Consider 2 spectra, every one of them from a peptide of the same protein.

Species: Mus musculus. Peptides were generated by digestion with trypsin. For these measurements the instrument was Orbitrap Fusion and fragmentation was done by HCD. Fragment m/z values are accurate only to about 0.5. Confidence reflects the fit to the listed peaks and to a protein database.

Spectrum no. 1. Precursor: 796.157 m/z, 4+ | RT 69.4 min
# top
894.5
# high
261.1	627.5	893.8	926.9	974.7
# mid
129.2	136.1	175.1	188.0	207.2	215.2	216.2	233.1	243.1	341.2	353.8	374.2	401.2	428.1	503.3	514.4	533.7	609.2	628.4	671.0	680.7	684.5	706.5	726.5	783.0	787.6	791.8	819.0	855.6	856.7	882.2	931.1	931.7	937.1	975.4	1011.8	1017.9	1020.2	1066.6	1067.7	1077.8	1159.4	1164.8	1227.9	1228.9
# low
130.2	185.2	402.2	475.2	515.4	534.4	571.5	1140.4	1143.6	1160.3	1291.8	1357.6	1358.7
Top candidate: MELEPQHYDVDISKELSTPDKVLIPER 99%
Identified fragments:
| m/z | ion |
|---|---|
| 136.1 | imm(Y) |
| 175.1 | y1+ |
| 233.1 | a2+ |
| 243.1 | b2-H2O+ |
| 261.1 | b2+ |
| 374.2 | b3+ |
| 401.2 | y3+ |
| 402.2 | y3+ 13C |
| 428.1 | y7++ |
| 475.2 | a4+ |
| 503.3 | b4+ |
| 514.4 | y4+ |
| 515.4 | y4+ 13C |
| 627.5 | y5+ |
| 628.4 | y5+ 13C |
| 684.5 | y12++ |
| 726.5 | y6+ |
| 791.8 | parent-H2O++++ |
| 819.0 | y21+++ |
| 856.7 | y15++ |
| 893.8 | y23+++ |
| 937.1 | y24+++ |
| 974.7 | y25+++ |
| 1017.9 | y26+++ |
| 1020.2 | y18++ |
| 1066.6 | y9+ |
| 1067.7 | y9+ 13C |
| 1077.8 | y19++ |
| 1143.6 | b9+ |
| 1159.4 | y20++ |
| 1164.8 | b20++ |
| 1227.9 | y21++ |
| 1291.8 | y22++ |
| 1357.6 | b11+ |
| 1358.7 | b11+ 13C |

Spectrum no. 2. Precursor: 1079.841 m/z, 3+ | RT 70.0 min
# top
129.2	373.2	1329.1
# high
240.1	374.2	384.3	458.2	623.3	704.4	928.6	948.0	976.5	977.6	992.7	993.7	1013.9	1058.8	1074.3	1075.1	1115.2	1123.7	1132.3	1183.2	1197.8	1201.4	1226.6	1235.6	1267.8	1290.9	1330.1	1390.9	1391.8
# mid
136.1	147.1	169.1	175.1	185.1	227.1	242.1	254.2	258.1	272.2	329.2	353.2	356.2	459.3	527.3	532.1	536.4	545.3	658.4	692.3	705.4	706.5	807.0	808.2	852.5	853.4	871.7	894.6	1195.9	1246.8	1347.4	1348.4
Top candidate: AEKESLESALMGTHQELEMFGSQPAYPEK 99%
Identified fragments:
| m/z | ion |
|---|---|
| 129.2 | y1-H2O+ |
| 136.1 | imm(Y) |
| 147.1 | y1+ |
| 258.1 | y2-H2O+ |
| 329.2 | b3+ |
| 356.2 | y3-NH3+ |
| 373.2 | y3+ |
| 374.2 | y3+ 13C |
| 458.2 | b4+ |
| 527.3 | b5-H2O+ |
| 536.4 | y4+ |
| 545.3 | b5+ |
| 658.4 | b6+ |
| 704.4 | y6+ |
| 705.4 | y6+ 13C |
| 807.0 | b15++ |
| 871.7 | b16++ |
| 976.5 | y9+ |
| 992.7 | b18++ |
| 1074.3 | parent-H2O+++ |
| 1123.7 | y10+ |
| 1226.6 | y22++ |
| 1246.8 | b12+ |
| 1267.8 | b23++ |
| 1290.9 | y23++ |
| 1347.4 | y24++ |
| 1390.9 | y25++ |

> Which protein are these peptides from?
Pleckstrin homology domain-containing family A member 6 (Plekha6, Q7TQG1).

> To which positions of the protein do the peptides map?
AEKESLESALMGTHQELEMFGSQPAYPEK (630-658), MELEPQHYDVDISKELSTPDKVLIPER (1028-1054).

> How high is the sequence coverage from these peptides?
The protein has 1173 residues and they cover 56 of them (5%).